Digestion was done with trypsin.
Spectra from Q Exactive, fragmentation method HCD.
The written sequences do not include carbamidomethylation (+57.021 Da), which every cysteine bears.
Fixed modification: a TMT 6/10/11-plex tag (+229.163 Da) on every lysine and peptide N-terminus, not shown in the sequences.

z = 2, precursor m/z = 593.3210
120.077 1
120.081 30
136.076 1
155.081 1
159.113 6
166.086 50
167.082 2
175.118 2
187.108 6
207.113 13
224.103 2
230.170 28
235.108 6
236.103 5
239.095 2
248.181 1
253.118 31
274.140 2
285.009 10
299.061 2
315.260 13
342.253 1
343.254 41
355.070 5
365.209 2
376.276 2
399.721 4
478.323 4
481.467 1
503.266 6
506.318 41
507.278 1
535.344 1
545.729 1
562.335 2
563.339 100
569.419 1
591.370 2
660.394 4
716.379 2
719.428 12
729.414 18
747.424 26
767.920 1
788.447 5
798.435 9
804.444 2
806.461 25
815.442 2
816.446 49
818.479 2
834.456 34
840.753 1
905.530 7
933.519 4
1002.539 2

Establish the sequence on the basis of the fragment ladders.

With a charge of 2+, the precursor at m/z 593.3210 amounts to 1184.627 Da as a neutral molecule.

The b ions, taken from the N-terminus, build up from a proton (1.007):
b1 343.254: +342.247 = L/I with the terminal +229.16
b2 506.318: +163.064 = Y
b3 563.339: +57.021 = G
b4 660.394: +97.055 = P
b5 747.424: +87.030 = S
b6 834.456: +87.032 = S
b7 933.519: +99.063 = V
Beyond the last b ion, up to the whole peptide (MH+, less water): 234.11 = possibly A + Y, or F + S, or H + P

Result: LYGPSSV[gap 234.11], incomplete where a mass is shown. Leu and Ile weigh the same, so both are written L.

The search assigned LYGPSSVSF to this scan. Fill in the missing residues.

SF accounts for the 234.11 gap (calc. 234.100).
Whole peptide: calculated 1184.628 Da, measured 1184.627.

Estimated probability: 99%
Fragment assignments:
mz,ion
563.339,b(3)
166.086,y(1)
816.446,b(6)-H2O
343.254,b(1)
506.318,b(2)
834.456,b(6)
253.118,y(2)
120.081,immonium F
230.170,whole tag
747.424,b(5)
806.461,a(6)
729.414,b(5)-H2O
315.260,a(1)
719.428,a(5)
905.530,a(7)
235.108,y(2)-H2O
187.108,int(SV)
159.113,int(SV-CO)
478.323,a(2)
660.394,b(4)
933.519,b(7)
274.140,int(SSV)
1002.539,b(8)-H2O
535.344,a(3)
136.076,immonium Y
155.081,int(GP)